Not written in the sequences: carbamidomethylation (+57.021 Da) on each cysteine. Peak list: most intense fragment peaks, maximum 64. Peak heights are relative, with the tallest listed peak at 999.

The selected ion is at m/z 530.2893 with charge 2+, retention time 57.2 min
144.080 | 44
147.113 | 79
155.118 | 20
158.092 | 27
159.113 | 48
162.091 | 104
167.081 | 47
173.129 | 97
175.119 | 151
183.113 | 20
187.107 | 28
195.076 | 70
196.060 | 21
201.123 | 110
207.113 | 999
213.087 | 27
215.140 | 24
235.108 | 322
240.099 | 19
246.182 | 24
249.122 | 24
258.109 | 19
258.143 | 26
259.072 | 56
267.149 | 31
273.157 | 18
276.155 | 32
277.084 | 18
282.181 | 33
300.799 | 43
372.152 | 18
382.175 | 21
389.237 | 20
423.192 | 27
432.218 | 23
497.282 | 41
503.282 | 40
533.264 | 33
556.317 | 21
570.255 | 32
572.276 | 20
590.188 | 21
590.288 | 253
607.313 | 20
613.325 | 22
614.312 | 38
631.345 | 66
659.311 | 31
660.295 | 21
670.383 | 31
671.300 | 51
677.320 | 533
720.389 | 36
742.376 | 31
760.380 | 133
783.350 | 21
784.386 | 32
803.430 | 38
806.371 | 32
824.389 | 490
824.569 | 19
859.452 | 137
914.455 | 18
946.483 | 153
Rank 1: LSVEQNLEK (99%)
PTMs: none | Error: +3.1 ppm | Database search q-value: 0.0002
Annotation: 147.113 -> y1; 173.129 -> a2; 183.113 -> b2-H2O; 201.123 -> b2; 258.143 -> y2-H2O; 276.155 -> y2; 282.181 -> b3-H2O; 372.152 -> internal EQN; 389.237 -> y3; 503.282 -> y4; 613.325 -> y5-H2O; 614.312 -> y5-NH3; 631.345 -> y5; 742.376 -> y6-H2O; 760.380 -> y6; 859.452 -> y7; 946.483 -> y8

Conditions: Source organism: Rattus norvegicus. Sample conditions: strain: Sprague-Dawley; material: liver; treatment: none (standard diet alone); dose: 0 mg/kg body weight; medium: standard diet; time: 12 weeks. Cleavage enzyme: trypsin. Precursors were fragmented using HCD; instrument: Q Exactive.